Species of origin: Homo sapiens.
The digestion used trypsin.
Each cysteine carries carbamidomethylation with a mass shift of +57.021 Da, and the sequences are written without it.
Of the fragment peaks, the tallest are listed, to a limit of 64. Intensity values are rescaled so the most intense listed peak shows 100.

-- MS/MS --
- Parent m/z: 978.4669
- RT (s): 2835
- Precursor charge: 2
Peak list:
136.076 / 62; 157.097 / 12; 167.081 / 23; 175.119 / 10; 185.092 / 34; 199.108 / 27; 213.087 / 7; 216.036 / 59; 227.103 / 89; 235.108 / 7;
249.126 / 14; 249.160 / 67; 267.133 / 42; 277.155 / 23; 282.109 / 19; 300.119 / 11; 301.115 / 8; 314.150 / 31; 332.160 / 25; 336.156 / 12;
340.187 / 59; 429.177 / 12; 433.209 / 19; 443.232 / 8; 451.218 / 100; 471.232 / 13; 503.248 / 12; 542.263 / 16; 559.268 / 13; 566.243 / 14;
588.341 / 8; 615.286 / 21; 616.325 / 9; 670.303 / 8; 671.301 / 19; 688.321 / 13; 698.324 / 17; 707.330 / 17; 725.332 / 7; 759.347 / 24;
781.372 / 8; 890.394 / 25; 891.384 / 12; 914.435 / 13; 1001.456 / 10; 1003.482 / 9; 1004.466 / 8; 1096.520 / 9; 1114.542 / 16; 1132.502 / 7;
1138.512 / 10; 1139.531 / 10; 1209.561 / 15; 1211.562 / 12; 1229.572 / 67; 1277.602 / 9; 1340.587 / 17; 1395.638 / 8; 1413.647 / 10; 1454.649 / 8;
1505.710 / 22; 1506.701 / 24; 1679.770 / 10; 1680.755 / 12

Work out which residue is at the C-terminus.
Threonine (T)

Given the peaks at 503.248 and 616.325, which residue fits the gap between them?
The interval measures 113.077 and matches leucine or isoleucine (L/I), residue mass 113.084.

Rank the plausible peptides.
YLPELMAEKDSLDPSFT 99%

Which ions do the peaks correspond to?
y2 (267.133) | y4 (451.218) | y5 (566.243) | y10 (1138.512) | y11 (1209.561) | y12 (1340.587) | y15 (1679.770) | b2 (277.155) | b4 (503.248) | b5 (616.325) | b11 (1277.602) | b13 (1505.710) | y2-18 (249.126) | y3-18 (336.156) | y4-18 (433.209) | a2 (249.160) | int. DPS-18 (282.109) | int. DPS (300.119) | int. PSF-18 (314.150) | int. PSF (332.160) | int. LPE (340.187) | int. PELMA (542.263) | int. PELMAE (671.301) | immonium Y (136.076) | b13 M+1 (1506.701)

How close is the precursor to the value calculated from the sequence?
Theoretical m/z = 978.4690, thus error = -2.1 ppm.

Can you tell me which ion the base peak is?
Ion: y4. m/z: 451.218. Corresponds to the last 4 residues (PSFT), charge 1+.

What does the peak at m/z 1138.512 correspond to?
The ion observed at m/z 1138.512 is y10. It represents the last 10 residues (EKDSLDPSFT), charge 1+.

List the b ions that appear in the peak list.
b2, b4, b5, b11 and b13.